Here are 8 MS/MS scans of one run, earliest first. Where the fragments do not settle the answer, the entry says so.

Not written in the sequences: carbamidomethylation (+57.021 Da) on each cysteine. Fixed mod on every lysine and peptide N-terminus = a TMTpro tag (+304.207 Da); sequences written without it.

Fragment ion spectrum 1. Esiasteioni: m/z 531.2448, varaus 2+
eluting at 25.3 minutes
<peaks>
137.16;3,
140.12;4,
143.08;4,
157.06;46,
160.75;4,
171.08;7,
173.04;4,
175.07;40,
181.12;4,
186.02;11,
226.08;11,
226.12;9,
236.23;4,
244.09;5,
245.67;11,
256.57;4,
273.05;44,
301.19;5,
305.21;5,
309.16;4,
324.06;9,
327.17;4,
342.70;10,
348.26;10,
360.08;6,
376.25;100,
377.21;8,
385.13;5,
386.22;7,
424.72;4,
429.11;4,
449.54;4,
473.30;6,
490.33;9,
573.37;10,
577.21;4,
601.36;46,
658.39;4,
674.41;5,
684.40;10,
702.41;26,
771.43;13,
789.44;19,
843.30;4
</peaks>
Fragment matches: 186.02 (y1 +S(+79.97)), 273.05 (y2 +S), 360.08 (y3 +S), 376.25 (b1 +A), 473.30 (b2 +P), 601.36 (b3 +Q), 702.41 (b4 +T), 789.44 (b5 +S), 175.07 (y2-H3PO4), 684.40 (b4-H2O), 771.43 (b5-H2O), 348.26 (a1), 573.37 (a3), 674.41 (a4), 226.12 (internal PQ), 309.16 (internal PQT-H2O), 327.17 (internal PQT), 305.21 (intact tag)
Possible peptides:
1. APQTSSS(+79.97) | high, 90%
2. APQTSS(+79.97)S | very low, 10%
The peaks do not settle the modification site.
Monoisotopic mass: 1060.4763 Da; Measured neutral mass: 1060.475 Da; Specificity: one end was not made by the enzyme; Residues whose order the peaks leave open: none

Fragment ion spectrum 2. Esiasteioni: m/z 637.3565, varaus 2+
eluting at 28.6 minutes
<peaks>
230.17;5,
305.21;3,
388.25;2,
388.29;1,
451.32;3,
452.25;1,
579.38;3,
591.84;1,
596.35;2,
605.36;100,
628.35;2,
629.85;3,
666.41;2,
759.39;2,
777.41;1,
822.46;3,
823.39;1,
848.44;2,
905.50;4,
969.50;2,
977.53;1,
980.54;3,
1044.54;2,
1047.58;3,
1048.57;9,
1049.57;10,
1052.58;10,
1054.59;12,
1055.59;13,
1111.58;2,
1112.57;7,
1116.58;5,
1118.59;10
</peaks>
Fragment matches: 451.32 (y1 +K), 579.38 (y3 +GA), 666.41 (y4 +S), 822.46 (y6 +S(-18.01)S), 452.25 (b1 +M(+15.99)), 823.39 (b6), 759.39 (b6-CH4SO), 605.36 (p-CH4SO++), 628.35 (p-H2O++), 305.21 (intact tag)
Possible peptides:
1. M(+15.99)S(-18.01)SSGAK | very low, 20%
2. M(+15.99)SS(-18.01)SGAK | very low, 20%
3. another sequence or form | low, 60%
The peaks do not settle the modification site.
Measured neutral mass: 1272.698 Da

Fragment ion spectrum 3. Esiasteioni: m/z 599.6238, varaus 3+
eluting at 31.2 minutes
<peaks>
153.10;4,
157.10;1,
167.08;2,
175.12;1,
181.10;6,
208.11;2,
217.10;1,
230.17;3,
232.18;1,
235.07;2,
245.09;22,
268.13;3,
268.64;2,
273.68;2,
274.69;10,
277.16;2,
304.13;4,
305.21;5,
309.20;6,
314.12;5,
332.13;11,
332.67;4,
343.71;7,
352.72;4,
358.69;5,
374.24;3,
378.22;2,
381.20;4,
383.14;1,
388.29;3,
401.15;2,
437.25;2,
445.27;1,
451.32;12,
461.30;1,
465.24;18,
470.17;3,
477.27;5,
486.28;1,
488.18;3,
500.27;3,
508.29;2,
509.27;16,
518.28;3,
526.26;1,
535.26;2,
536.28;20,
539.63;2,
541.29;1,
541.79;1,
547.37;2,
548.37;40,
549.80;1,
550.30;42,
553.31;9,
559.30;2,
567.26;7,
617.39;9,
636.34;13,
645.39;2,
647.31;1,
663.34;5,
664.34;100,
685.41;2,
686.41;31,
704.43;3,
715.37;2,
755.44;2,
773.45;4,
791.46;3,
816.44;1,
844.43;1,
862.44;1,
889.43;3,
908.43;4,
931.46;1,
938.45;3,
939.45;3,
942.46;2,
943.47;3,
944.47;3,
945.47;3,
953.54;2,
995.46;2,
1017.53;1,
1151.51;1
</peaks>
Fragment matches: 451.32 (y1 +K), 548.37 (y2 +P), 274.69 (y2++), 715.37 (y3 +S(+79.97)), 889.43 (y5 +SS), 567.26 (y7++ +PM(+15.99)), 465.24 (b1 +C), 536.28 (b2 +A), 664.34 (b3 +Q), 908.43 (b5 +PM(+15.99)), 995.46 (b6 +S), 617.39 (y3-H3PO4), 309.20 (y3-H3PO4++), 704.43 (y4-H3PO4), 352.72 (y4-H3PO4++), 791.46 (y5-H3PO4), 535.26 (y7-CH4SO++), 518.28 (b2-H2O), 647.31 (b3-NH3), 844.43 (b5-CH4SO), 931.46 (b6-CH4SO), 1151.51 (b8-H3PO4), 437.25 (a1), 508.29 (a2), 636.34 (a3), 217.10 (internal PM(+15.99)-CO), 235.07 (internal M(+15.99)S), 245.09 (internal PM(+15.99)), 314.12 (internal PM(+15.99)S-H2O), 332.13 (internal PM(+15.99)S), 305.21 (intact tag)
Possible peptides:
1. CAQPM(+15.99)SSS(+79.97)PK | very high, 99%
Monoisotopic mass: 1795.8495 Da; Measured neutral mass: 1795.850 Da; Specificity: one end was not made by the enzyme; Residues whose order the peaks leave open: P4-M5

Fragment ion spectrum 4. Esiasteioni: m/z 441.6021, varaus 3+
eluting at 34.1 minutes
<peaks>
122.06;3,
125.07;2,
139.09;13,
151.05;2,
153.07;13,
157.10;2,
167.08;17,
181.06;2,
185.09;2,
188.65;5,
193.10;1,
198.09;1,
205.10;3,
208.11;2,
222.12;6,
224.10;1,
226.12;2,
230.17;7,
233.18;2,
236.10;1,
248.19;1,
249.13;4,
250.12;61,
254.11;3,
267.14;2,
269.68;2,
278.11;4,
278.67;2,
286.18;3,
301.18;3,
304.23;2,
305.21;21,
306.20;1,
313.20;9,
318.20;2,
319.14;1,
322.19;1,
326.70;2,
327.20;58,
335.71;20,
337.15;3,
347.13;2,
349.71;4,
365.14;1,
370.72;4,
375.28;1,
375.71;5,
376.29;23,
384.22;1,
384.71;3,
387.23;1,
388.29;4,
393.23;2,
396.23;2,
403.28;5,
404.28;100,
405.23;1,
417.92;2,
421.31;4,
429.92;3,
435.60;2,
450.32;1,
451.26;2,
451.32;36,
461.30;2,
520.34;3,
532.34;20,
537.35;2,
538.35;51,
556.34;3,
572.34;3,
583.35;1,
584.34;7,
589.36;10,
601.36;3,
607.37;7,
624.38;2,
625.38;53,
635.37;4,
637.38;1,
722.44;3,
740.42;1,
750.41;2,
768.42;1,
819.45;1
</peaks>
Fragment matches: 451.32 (y1 +K), 538.35 (y2 +S), 269.68 (y2++), 625.38 (y3 +S), 722.44 (y4 +P), 396.23 (y5++ +S(-18.01)), 404.28 (b1 +V), 532.34 (b2 +Q), 601.36 (b3 +S(-18.01)), 520.34 (y2-H2O), 607.37 (y3-H2O), 387.23 (y5-H2O++), 451.26 (y6-H2O++), 583.35 (b3-H2O), 584.34 (b3-NH3), 768.42 (b5-NH3), 376.29 (a1), 435.60 (p-H2O+++), 139.09 (internal S(-18.01)P-CO), 157.10 (internal PS-CO), 167.08 (internal S(-18.01)P), 185.09 (internal PS), 198.09 (internal QS(-18.01)), 236.10 (internal S(-18.01)PS-H2O), 254.11 (internal S(-18.01)PS), 305.21 (intact tag)
Possible peptides:
1. VQS(-18.01)PSSK | high, 90%
Monoisotopic mass: 1321.7851 Da; Measured neutral mass: 1321.784 Da; Residues whose order the peaks leave open: none

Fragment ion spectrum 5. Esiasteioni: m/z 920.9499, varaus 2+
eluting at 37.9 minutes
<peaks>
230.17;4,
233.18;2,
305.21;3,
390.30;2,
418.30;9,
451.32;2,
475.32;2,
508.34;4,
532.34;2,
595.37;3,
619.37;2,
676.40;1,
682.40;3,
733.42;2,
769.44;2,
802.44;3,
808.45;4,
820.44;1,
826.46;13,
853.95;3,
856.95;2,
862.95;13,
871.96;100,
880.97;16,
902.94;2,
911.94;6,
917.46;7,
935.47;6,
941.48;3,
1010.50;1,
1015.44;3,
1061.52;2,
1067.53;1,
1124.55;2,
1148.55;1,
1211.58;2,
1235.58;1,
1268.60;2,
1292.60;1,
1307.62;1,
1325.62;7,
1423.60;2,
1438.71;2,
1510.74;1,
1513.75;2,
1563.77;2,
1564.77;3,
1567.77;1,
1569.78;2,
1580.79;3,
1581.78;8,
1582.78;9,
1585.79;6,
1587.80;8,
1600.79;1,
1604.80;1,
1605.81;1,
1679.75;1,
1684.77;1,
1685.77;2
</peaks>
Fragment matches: 451.32 (y1 +K), 508.34 (y2 +G), 595.37 (y3 +S), 682.40 (y4 +S), 769.44 (y5 +S), 826.46 (y6 +G), 941.48 (y7 +N(+0.98)), 1423.60 (y13), 418.30 (b1 +L), 475.32 (b2 +G), 532.34 (b3 +G), 619.37 (b4 +S), 676.40 (b5 +G), 733.42 (b6 +G), 1015.44 (b8 +S(+79.97)N(+0.98)), 808.45 (y6-H2O), 1010.50 (y8-H3PO4), 1067.53 (y9-H3PO4), 1124.55 (y10-H3PO4), 1211.58 (y11-H3PO4), 1268.60 (y12-H3PO4), 1325.62 (y13-H3PO4), 802.44 (b7-H3PO4), 917.46 (b8-H3PO4), 1061.52 (b10-H3PO4), 1148.55 (b11-H3PO4), 1235.58 (b12-H3PO4), 1292.60 (b13-H3PO4), 390.30 (a1), 871.96 (p-H3PO4++), 911.94 (p-H2O++), 305.21 (intact tag)
Possible peptides:
1. LGGSGGS(+79.97)N(+0.98)GSSSGK | high, 90%
Monoisotopic mass: 1839.8861 Da; Measured neutral mass: 1839.885 Da; Residues whose order the peaks leave open: none

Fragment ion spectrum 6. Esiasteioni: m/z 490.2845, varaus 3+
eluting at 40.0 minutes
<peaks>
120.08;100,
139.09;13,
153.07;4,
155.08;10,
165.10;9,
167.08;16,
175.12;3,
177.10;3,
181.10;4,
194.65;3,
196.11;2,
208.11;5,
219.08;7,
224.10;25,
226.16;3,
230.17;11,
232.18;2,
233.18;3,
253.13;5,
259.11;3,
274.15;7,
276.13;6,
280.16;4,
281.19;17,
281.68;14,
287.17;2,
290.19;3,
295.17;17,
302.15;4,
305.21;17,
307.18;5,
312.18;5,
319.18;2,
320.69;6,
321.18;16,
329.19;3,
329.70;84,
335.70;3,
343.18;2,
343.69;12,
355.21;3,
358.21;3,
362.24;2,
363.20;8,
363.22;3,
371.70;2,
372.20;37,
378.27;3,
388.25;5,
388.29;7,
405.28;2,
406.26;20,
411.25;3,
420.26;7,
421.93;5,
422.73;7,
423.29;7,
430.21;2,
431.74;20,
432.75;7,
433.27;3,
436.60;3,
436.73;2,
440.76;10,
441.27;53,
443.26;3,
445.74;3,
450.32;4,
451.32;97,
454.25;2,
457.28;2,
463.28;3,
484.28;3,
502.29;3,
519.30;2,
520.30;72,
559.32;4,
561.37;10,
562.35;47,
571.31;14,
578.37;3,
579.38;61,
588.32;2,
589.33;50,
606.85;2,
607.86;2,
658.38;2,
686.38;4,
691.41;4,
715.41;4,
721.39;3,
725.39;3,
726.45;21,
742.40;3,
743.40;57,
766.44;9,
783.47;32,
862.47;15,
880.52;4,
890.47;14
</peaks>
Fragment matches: 451.32 (y1 +K), 226.16 (y1++), 579.38 (y2 +Q), 290.19 (y2++), 726.45 (y3 +F), 783.47 (y4 +G), 880.52 (y5 +P), 440.76 (y5++), 406.26 (b1 +T), 520.30 (b2 +N), 589.33 (b3 +S(-18.01)), 686.38 (b4 +P), 743.40 (b5 +G), 890.47 (b6 +F), 561.37 (y2-H2O), 562.35 (y2-NH3), 281.68 (y2-NH3++), 355.21 (y3-NH3++), 766.44 (y4-NH3), 502.29 (b2-H2O), 571.31 (b3-H2O), 725.39 (b5-H2O), 378.27 (a1), 658.38 (a4), 715.41 (a5), 862.47 (a6), 484.28 (p-H2O+++), 139.09 (internal S(-18.01)P-CO), 155.08 (internal PG), 167.08 (internal S(-18.01)P), 224.10 (internal S(-18.01)PG), 276.13 (internal FQ), 302.15 (internal PGF), 430.21 (internal PGFQ), 120.08 (immonium F), 305.21 (intact tag)
Possible peptides:
1. TNS(-18.01)PGFQK | high, 90%
Monoisotopic mass: 1467.8331 Da; Measured neutral mass: 1467.832 Da; Residues whose order the peaks leave open: none

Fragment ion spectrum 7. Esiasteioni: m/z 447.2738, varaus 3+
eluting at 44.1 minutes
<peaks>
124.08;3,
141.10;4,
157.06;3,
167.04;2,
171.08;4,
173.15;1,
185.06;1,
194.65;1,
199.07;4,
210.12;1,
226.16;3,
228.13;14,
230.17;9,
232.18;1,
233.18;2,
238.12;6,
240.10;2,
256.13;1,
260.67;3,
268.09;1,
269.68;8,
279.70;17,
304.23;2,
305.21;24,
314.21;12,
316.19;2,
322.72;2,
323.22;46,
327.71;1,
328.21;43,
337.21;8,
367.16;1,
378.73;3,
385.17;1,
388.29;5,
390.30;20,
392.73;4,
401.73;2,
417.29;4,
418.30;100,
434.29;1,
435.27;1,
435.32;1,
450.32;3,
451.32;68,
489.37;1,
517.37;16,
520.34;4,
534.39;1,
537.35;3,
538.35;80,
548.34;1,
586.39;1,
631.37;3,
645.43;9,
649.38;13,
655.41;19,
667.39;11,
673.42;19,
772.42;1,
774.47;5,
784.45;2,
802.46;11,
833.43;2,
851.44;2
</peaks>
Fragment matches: 451.32 (y1 +K), 226.16 (y1++), 538.35 (y2 +S), 269.68 (y2++), 667.39 (y3 +E), 418.30 (b1 +L), 517.37 (b2 +V), 586.39 (b3 +S(-18.01)), 673.42 (b4 +S), 802.46 (b5 +E), 434.29 (y1-NH3), 520.34 (y2-H2O), 260.67 (y2-H2O++), 649.38 (y3-H2O), 655.41 (b4-H2O), 784.45 (b5-H2O), 390.30 (a1), 489.37 (a2), 645.43 (a4), 774.47 (a5), 157.06 (internal S(-18.01)S), 238.12 (internal VS(-18.01)S-H2O), 256.13 (internal VS(-18.01)S), 385.17 (internal VS(-18.01)SE), 305.21 (intact tag)
Possible peptides:
1. LVS(-18.01)SESK | low, 55%
2. LVSS(-18.01)ESK | very low, 35%
The peaks do not settle the modification site.
Measured neutral mass: 1338.800 Da

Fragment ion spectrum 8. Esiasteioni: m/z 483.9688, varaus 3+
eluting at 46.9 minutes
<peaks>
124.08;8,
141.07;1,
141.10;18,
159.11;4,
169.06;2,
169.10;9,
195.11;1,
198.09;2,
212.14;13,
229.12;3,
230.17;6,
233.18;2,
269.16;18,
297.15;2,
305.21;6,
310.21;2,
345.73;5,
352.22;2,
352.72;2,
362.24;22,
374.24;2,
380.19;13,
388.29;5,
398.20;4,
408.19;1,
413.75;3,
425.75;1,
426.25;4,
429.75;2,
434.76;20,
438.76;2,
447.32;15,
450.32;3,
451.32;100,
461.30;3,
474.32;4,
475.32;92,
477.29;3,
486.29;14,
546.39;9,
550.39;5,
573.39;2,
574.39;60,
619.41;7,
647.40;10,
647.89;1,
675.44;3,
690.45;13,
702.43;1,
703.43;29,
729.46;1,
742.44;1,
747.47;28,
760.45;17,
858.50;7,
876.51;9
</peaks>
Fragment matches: 451.32 (y1 +K), 550.39 (y2 +V), 619.41 (y3 +S(-18.01)), 310.21 (y3++), 690.45 (y4 +A), 345.73 (y4++), 747.47 (y5 +G), 374.24 (y5++), 876.51 (y6 +E), 438.76 (y6++), 362.24 (b1 +G), 475.32 (b2 +L), 574.39 (b3 +V), 703.43 (b4 +E), 760.45 (b5 +G), 729.46 (y5-H2O), 858.50 (y6-H2O), 429.75 (y6-H2O++), 742.44 (b5-H2O), 447.32 (a2), 546.39 (a3), 675.44 (a4), 141.07 (internal AS(-18.01)), 141.10 (internal S(-18.01)V-CO), 169.10 (internal S(-18.01)V), 198.09 (internal GAS(-18.01)), 229.12 (internal VE), 297.15 (internal GAS(-18.01)V), 305.21 (intact tag)
Possible peptides:
1. GLVEGAS(-18.01)VK | high, 90%
Monoisotopic mass: 1448.8848 Da; Measured neutral mass: 1448.885 Da; Residues whose order the peaks leave open: none

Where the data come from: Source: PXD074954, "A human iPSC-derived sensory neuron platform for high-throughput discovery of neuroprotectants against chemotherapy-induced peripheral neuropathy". Origin (species): Homo sapiens. Sample conditions: run type: fraction series; extract: Fe-NTA phosphopeptide enrichment; fraction: 24. The proteins had been digested by trypsin. Data were collected with HCD fragmentation on Orbitrap Ascend.